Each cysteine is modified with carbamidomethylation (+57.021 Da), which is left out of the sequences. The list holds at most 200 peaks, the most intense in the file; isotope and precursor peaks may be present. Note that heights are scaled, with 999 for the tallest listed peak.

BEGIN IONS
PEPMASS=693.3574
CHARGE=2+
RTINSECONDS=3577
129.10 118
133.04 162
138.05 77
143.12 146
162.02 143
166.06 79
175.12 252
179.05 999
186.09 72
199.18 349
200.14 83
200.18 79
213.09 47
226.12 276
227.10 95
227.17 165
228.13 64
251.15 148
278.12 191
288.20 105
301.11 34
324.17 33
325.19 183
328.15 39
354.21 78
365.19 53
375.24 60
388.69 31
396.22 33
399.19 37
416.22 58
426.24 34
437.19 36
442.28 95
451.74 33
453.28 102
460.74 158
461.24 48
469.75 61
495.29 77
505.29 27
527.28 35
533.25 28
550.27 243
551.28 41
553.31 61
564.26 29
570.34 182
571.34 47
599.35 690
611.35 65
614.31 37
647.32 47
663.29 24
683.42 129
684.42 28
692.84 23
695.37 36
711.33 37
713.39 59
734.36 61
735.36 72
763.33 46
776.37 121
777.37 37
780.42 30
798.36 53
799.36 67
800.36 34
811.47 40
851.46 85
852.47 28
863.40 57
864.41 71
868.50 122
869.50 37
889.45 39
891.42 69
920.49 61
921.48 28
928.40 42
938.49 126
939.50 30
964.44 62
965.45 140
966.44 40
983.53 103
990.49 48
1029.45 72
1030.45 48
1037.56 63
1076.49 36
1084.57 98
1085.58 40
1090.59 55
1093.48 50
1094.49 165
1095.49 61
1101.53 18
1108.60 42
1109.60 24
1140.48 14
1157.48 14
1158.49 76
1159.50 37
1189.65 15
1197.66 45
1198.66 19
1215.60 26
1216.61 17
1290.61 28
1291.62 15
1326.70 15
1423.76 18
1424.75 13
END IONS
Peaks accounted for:
m/z 179.05: y1
m/z 278.12: y2
m/z 763.33: y7
m/z 891.42: y8
m/z 990.49: y9
m/z 1215.60: y11
m/z 396.22: b4
m/z 495.29: b5
m/z 1108.60: b11
m/z 1101.53: y10-NH3
m/z 1090.59: b11-H2O
m/z 1189.65: b12-H2O
m/z 143.12: a2
m/z 133.04: imm. C(cam)
m/z 1109.60: b11 13C
m/z 1216.61: y11 13C
Match: GLPQVKPETASVC (prob. 0.99)
Modifications: only the fixed ones | Calculated mass: 1384.7021 Da | Error: -1.3 ppm | Share of listed intensity explained: 20% | Bonds covered: 6 of 12 | Source protein: SR-related and CTD-associated factor 4 (SCAF4, O95104) | Observed mass: 1384.700 Da | Residues whose order the peaks leave open: G1-L2, P3-Q4, P7-S11

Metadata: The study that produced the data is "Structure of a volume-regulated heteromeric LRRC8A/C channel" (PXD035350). The study covers Homo sapiens and Mus musculus. Affinity-purified LRRC8A/C volume-regulated anion channel complexes from HEK293 cells (endogenous or overexpressed) were analysed by targeted mass spectrometry. Heavy-labelled reference peptides were used to determine the absolute ratio of LRRC8A to LRRC8C subunits. Affinity-purified complexes digested with iST kit, heavy peptides spiked in; nanoUPLC C18 column, 60 min gradient, Orbitrap Exploris 480 in PRM mode and DDA. Digestion enzyme: trypsin. Note that the instrument was Orbitrap Exploris 480.